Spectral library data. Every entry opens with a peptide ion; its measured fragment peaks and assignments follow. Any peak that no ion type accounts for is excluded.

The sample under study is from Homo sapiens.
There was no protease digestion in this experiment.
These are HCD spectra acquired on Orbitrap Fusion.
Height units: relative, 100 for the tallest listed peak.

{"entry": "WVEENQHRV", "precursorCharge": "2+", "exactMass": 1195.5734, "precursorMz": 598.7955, "mz": [110.071,159.092,258.161,274.188,286.156,411.247,447.217,456.222,505.757,539.309,590.284,653.350,764.380,782.393,893.429,894.418,911.436,1010.504], "rel_int": [6,35,46,7,12,7,6,6,4,4,32,12,6,23,8,9,100,23], "assignment": ["imm. H","imm. W","a2+","y2+","b2+","y3+","y7-H2O++","y7++","y8++","y4+","parent-NH3++","y5+","y6-H2O+","y6+","y7-H2O+","y7-NH3+","y7+","y8+"]}
Probability correct: 0.99

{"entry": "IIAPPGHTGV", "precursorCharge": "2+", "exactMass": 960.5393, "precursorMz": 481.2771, "mz": [86.096,110.071,118.086,141.102,169.097,195.088,199.181,227.176,292.141,298.213,332.675,368.193,389.194,395.204,413.215,549.279,567.290,646.332,664.343,717.369,735.380], "rel_int": [100,14,4,10,9,4,69,50,5,21,18,19,4,6,4,8,26,7,74,6,83], "assignment": ["imm. L/I","imm. H","y1+","int(AP-CO)","int(AP)","int(GH)","a2+","b2+","int(PGH)","b3+","y7++","y8++","int(PPGH)","y4-H2O+","y4+","y6-H2O+","y6+","y7-H2O+","y7+","y8-H2O+","y8+"]}
Probability correct: 0.99

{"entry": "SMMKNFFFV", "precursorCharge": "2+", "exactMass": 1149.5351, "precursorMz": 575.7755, "mz": [84.081,104.053,118.086,120.081,191.085,219.080,234.124,260.143,262.119,265.155,409.188,412.224,443.702,517.236,537.282,592.259,722.300,739.327,801.431,869.370,886.395,932.470,1033.464], "rel_int": [6,5,15,100,21,16,4,4,4,36,6,3,9,22,4,4,3,17,7,5,54,21,21], "assignment": ["imm. K-NH3","imm. M","y1+","imm. F","a2+","b2+","int(NF-CO)","int(MK)","int(NF)","y2+","int(NFF)","y3+","b7++","b8++","int(KNFF)","b5+","b6-NH3+","b6+","y6+","b7-NH3+","b7+","y7+","b8+"]}
Probability correct: 0.99

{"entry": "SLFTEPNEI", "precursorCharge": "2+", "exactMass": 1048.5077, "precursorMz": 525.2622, "mz": [84.044,86.096,87.055,102.055,120.081,132.102,173.129,201.124,212.103,231.113,243.134,244.093,249.124,323.136,341.146,348.192,431.229,449.240,454.231,455.215,472.241,560.273,578.283,601.284,789.378,849.399,900.410,901.410,918.421], "rel_int": [14,79,11,19,48,45,100,44,26,14,17,10,6,6,34,14,7,10,6,17,61,24,22,6,7,13,5,5,24], "assignment": ["imm. E-H2O","imm. L/I","imm. N","imm. E","imm. F","y1+","a2+","b2+","int(PN)","int(FT-H2O)","y2-H2O+","int(NE)","int(FT)","int(EPN-H2O)","int(EPN)","b3+","b4-H2O+","b4+","y4-H2O+","y4-NH3+","y4+","b5-H2O+","b5+","y5+","b7+","y7+","b8-H2O+","b8-H2O+ isotope","b8+"]}
Probability correct: 0.99

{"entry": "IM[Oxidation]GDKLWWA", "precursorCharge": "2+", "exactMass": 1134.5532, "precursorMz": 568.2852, "mz": [84.081,86.096,159.092,197.129,261.127,276.135,414.235,497.272,523.760,536.286,561.271,674.353,796.434,860.432,875.439,1022.474], "rel_int": [43,100,60,8,11,19,11,5,33,7,7,7,7,27,25,9], "assignment": ["imm. K-NH3","imm. L/I","imm. W","b2-CH4SO+","b2+","y2+","int(GDKL)","b5-CH4SO+","b8++","parent-CH4SO++","b5+","b6+","b7-CH4SO+","b7+","y7+","y8+"]}
Probability correct: 0.99